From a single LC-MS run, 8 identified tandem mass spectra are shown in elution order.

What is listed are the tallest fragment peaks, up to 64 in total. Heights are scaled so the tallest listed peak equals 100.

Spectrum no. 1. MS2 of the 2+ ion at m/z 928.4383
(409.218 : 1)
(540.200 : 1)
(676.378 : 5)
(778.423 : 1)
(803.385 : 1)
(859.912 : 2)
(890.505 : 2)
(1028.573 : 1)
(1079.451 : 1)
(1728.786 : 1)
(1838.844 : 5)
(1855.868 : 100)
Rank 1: HNNC(pam)MASHLTPAVYAR - probable, 90%
Cleavages seen: 6 of 15; Species: Homo sapiens; Residues the ladder does not order: N2-C4, M5-H8, P11-V13, Y14-R16
Assignments: 409.218 = y3 +YAR, 676.378 = y6 +PAV, 890.505 = y8 +LT, 859.912 = y15++, 540.200 = b4, 1079.451 = b9, 1855.868 = precursor

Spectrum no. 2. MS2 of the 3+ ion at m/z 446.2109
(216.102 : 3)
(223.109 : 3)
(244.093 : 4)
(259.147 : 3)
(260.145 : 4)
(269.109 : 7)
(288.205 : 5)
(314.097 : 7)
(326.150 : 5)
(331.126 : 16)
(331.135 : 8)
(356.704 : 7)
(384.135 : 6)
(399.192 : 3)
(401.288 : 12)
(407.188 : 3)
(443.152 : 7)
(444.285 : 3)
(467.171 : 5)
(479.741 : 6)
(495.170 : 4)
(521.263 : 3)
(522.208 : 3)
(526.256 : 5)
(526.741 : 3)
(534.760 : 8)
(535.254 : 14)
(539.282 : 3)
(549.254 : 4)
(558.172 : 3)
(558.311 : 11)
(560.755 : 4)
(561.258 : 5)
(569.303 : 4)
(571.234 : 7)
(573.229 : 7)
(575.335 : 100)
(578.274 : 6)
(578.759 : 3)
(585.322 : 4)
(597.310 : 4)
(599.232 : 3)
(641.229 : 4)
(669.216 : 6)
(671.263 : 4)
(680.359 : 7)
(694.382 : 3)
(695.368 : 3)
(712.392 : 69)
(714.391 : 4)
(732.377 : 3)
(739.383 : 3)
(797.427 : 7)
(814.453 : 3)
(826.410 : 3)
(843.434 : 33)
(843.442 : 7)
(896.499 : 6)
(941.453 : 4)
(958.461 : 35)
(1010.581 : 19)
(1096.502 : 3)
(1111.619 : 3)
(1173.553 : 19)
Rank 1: YSQDMHC(pam)LIR - confident, 99%
Cleavages seen: 7 of 9; Species: Homo sapiens; Residues the ladder does not order: S2-Q3, I9-R10
Assignments: 288.205 = y2 +IR, 401.288 = y3 +L, 575.335 = y4 +C(pam), 712.392 = y5 +H, 356.704 = y5++, 843.434 = y6 +M, 958.461 = y7 +D, 1173.553 = y9 +SQ, 558.311 = y4-NH3, 695.368 = y5-NH3, 826.410 = y6-NH3, 534.760 = y8-H2O++, 535.254 = y8-NH3++, 578.274 = y9-H2O++, 223.109 = a2, 244.093 = internal-QD, 269.109 = internal-MH, 331.126 = internal-SQD, 384.135 = internal-DMH, 443.152 = internal-MHC(pam)

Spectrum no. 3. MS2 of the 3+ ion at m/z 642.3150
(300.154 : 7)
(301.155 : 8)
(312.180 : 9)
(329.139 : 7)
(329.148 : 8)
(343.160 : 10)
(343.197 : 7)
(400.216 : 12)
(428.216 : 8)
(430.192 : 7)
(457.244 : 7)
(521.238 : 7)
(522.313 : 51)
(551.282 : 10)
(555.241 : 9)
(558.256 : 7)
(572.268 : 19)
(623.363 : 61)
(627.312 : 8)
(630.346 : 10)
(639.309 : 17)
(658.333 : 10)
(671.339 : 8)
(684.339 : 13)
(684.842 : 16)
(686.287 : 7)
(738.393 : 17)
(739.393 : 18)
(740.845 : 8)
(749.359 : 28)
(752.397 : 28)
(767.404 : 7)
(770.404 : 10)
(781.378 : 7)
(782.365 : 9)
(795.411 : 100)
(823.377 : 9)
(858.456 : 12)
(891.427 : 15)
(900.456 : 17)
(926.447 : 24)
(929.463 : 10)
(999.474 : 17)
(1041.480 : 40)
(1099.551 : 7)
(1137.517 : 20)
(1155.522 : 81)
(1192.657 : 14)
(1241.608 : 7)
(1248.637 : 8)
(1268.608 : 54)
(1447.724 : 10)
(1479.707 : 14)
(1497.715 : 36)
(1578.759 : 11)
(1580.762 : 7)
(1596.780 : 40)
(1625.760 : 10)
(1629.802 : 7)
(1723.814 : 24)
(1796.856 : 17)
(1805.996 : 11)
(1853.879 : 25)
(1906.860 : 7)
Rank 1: AGAEVNVLNDM(ox)GDTPLHR - confident, 99%
Cleavages seen: 9 of 17; Species: Homo sapiens; Residues the ladder does not order: A3-E4, N6-M11, P15-L16, H17-R18
Assignments: 312.180 = y2 +HR, 522.313 = y4 +PL, 623.363 = y5 +T, 738.393 = y6 +D, 795.411 = y7 +G, 1497.715 = y13, 749.359 = y13++, 1596.780 = y14 +V, 1796.856 = y16 +AE, 1853.879 = y17 +G, 329.148 = b4, 428.216 = b5 +V, 1479.707 = y13-H2O, 740.845 = y13-NH3++, 1578.759 = y14-H2O, 300.154 = internal-AEV, 343.160 = internal-EVN

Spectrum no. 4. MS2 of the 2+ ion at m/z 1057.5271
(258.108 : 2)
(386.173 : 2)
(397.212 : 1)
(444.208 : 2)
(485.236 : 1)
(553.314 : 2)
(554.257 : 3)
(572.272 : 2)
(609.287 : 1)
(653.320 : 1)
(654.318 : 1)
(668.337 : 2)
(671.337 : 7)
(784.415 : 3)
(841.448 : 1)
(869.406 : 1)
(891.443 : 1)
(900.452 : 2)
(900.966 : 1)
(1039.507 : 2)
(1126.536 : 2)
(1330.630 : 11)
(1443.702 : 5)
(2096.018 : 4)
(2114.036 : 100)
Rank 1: SVEQQVIGFSGLSDDKNYK - probable, 90%
Cleavages seen: 8 of 18; Species: Homo sapiens; Residues the ladder does not order: S1-Q4, G11-L12, S13-K19
Assignments: 869.406 = y7, 1039.507 = y9 +GL, 1126.536 = y10 +S, 1330.630 = y12 +GF, 1443.702 = y13 +I, 444.208 = b4, 572.272 = b5 +Q, 671.337 = b6 +V, 784.415 = b7 +I, 841.448 = b8 +G, 891.443 = y16-NH3++, 554.257 = b5-H2O, 653.320 = b6-H2O, 654.318 = b6-NH3, 2114.036 = precursor, 485.236 = internal-VEQQ

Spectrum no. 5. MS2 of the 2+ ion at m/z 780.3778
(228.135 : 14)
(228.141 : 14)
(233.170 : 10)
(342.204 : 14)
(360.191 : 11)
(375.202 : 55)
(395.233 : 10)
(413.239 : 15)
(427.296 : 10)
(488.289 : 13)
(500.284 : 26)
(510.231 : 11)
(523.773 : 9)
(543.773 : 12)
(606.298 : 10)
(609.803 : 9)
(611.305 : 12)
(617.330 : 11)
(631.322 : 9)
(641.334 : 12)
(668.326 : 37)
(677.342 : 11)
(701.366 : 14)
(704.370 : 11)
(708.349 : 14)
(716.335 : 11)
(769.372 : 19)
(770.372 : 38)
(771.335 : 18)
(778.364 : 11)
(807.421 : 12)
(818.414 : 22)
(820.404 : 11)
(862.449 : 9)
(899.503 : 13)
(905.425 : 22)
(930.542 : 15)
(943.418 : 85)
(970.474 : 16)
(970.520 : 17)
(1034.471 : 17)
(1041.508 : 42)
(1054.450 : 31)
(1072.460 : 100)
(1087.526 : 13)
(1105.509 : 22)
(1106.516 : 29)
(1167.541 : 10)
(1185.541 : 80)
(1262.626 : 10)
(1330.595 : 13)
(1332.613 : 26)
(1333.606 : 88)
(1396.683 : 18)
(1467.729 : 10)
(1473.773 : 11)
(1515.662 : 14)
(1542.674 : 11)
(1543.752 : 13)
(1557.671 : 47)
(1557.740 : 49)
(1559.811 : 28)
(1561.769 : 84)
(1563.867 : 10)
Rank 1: NIFIEC(pam)TGTDFTK - confident, 99%
Cleavages seen: 8 of 12; Species: Homo sapiens; Residues the ladder does not order: N1-I2, T9-D10, F11-K13
Assignments: 395.233 = y3 +FTK, 611.305 = y5 +TD, 668.326 = y6 +G, 769.372 = y7 +T, 943.418 = y8 +C(pam), 1072.460 = y9 +E, 1185.541 = y10 +I, 1332.613 = y11 +F, 228.135 = b2 +NI, 375.202 = b3 +F, 488.289 = b4 +I, 617.330 = b5 +E, 1054.450 = y9-H2O, 1167.541 = y10-H2O
Probable co-eluting peptide: LDLIAQQMM(ox)PEVR, charge 2, m/z 780.41; its peaks: 342.204 = b3, 500.284 = y4, 778.364 = y6, 1034.471 = y8, 1105.509 = y9

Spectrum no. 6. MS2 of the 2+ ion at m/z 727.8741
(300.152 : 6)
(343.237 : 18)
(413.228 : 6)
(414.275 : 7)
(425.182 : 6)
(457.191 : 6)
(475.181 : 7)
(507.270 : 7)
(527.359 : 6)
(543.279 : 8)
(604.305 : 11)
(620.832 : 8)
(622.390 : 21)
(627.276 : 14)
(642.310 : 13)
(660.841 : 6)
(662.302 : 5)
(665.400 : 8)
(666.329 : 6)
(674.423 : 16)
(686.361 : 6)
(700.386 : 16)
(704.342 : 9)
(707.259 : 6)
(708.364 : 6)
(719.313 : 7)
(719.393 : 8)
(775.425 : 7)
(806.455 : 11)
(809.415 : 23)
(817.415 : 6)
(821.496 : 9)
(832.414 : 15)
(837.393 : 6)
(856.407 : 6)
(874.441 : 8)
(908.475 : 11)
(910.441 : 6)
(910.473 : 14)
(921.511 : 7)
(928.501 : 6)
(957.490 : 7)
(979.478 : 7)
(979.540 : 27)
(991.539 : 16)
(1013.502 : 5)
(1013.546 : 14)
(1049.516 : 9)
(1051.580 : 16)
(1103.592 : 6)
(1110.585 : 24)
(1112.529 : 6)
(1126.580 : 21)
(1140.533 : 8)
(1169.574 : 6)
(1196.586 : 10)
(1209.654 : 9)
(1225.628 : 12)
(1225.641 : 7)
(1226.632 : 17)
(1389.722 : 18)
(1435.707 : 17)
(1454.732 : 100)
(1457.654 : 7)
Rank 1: TQC(pam)TEFFLAPVK - probable, 90%
Cleavages seen: 7 of 11; Species: Homo sapiens; Residues the ladder does not order: T1-Q2, T4-E5, P10-K12
Assignments: 343.237 = y3 +PVK, 414.275 = y4 +A, 527.359 = y5 +L, 674.423 = y6 +F, 821.496 = y7 +F, 1051.580 = y9 +TE, 1225.628 = y10 +C(pam), 1112.529 = b9, 604.305 = y10-H2O++, 1226.632 = y10 13C

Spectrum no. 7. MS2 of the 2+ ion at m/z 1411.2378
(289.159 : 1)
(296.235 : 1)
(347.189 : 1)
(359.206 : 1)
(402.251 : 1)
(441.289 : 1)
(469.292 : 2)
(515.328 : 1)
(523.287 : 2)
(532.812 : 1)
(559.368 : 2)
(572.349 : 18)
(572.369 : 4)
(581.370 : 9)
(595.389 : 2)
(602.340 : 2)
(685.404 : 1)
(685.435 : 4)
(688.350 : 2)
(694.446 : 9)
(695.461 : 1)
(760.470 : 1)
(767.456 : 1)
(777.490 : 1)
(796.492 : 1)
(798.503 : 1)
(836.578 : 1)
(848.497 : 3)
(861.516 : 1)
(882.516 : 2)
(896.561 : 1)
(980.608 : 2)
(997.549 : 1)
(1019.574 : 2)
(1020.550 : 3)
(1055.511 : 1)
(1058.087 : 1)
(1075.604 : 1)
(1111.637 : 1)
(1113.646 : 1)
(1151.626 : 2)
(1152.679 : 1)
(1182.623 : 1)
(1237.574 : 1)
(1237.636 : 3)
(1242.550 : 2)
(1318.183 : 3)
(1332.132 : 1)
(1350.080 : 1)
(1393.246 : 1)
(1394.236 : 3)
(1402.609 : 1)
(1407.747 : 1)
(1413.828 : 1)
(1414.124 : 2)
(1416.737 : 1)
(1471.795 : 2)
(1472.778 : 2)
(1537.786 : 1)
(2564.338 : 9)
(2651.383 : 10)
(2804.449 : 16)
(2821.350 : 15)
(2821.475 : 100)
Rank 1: AVSPLLLTTTNSSEGLSMGNYIGLINR - confident, 99%
Cleavages seen: 15 of 26; Species: Homo sapiens; Residues the ladder does not order: A1-V2, P4-L6, T10-N11, S12-E14, G15-L16, S17-M18, G19-N20, N26-R27
Assignments: 289.159 = y2 +NR, 402.251 = y3 +I, 515.328 = y4 +L, 572.349 = y5 +G, 685.435 = y6 +I, 848.497 = y7 +Y, 1019.574 = y9 +GN, 1237.636 = y11 +SM, 1407.747 = y13 +GL, 2564.338 = y24, 2651.383 = y25 +S, 581.370 = b6, 694.446 = b7 +L, 896.561 = b9 +TT, 1111.637 = b11 +TN, 1055.511 = y20-H2O++, 777.490 = b8-H2O, 2821.475 = precursor

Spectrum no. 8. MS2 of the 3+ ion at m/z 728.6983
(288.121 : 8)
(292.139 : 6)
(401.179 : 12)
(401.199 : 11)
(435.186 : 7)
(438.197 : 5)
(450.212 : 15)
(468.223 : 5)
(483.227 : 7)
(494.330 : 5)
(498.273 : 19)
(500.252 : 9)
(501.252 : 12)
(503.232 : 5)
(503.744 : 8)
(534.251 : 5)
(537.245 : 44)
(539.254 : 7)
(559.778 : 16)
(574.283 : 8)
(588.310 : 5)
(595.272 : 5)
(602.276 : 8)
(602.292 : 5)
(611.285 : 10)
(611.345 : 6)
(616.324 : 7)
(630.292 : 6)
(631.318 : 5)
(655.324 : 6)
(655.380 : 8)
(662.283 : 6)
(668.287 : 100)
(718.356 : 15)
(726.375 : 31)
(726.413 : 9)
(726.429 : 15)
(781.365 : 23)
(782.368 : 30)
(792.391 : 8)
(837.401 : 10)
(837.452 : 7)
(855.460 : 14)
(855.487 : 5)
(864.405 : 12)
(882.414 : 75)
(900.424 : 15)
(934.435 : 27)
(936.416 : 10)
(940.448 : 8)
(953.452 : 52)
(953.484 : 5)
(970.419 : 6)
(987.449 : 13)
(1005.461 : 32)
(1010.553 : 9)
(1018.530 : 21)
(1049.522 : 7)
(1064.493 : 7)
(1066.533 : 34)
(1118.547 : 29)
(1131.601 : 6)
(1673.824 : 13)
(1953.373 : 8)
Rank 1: TQGNVFATDAILATLMSC(pam)TR - confident, 99%
Cleavages seen: 12 of 19; Species: Homo sapiens; Residues the ladder does not order: T1-N4, F6-A7, T8-D9, C18-R20
Assignments: 450.212 = y3 +C(pam)TR, 537.245 = y4 +S, 668.287 = y5 +M, 781.365 = y6 +L, 882.414 = y7 +T, 953.452 = y8 +A, 1066.533 = y9 +L, 401.179 = b4, 500.252 = b5 +V, 718.356 = b7 +FA, 934.435 = b9 +TD, 1005.461 = b10 +A, 1118.547 = b11 +I, 864.405 = y7-H2O, 936.416 = y8-NH3, 468.223 = y8-H2O++, 1049.522 = y9-NH3, 483.227 = b5-NH3, 630.292 = b6-NH3, 987.449 = b10-H2O, 288.121 = internal-ATD, 435.186 = internal-FATD

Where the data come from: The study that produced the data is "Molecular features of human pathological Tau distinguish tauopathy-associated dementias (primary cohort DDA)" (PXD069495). Derived from Homo sapiens. Experimental condition: material: cerebral cortex; clinical group: Alzheimer disease; extract: sarkosyl-insoluble fraction. Proteolysis: trypsin. Run on timsTOF Pro.